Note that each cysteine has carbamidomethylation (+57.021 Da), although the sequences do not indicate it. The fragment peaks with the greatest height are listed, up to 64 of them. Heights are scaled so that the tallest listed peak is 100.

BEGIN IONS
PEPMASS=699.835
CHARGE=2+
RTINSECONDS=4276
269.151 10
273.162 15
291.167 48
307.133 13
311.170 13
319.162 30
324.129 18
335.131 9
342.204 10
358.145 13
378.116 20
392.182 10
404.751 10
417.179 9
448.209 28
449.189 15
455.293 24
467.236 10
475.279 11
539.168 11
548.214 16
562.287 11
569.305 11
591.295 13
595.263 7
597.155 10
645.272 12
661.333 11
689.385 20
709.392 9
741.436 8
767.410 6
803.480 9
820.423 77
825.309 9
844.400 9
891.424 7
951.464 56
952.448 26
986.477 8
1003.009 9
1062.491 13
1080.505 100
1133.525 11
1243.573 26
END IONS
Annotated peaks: y3 +SGK (291.17), y5 +AL (475.28), y7 +DV (689.39), y8 +M (820.42), y9 +M (951.46), y10 +E (1080.51), y11 +Y (1243.57), b2 +[Acetyl]-IY (319.16), b3 +E (448.21), b6 +MMD (825.31), y9-H2O²⁺ (467.24), y10-H2O (1062.49), int MMD (378.12), int MDVA (417.18)
ID: [Acetyl]-IYEMMDVALSGK (more likely than not, 80%); alternatively another sequence or form (less likely, 20%)
Observed mass: 1397.655 Da

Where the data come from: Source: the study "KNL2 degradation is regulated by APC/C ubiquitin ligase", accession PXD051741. Species: Arabidopsis thaliana. The peptides result from digestion with trypsin. Mass spectrometer used: maXis.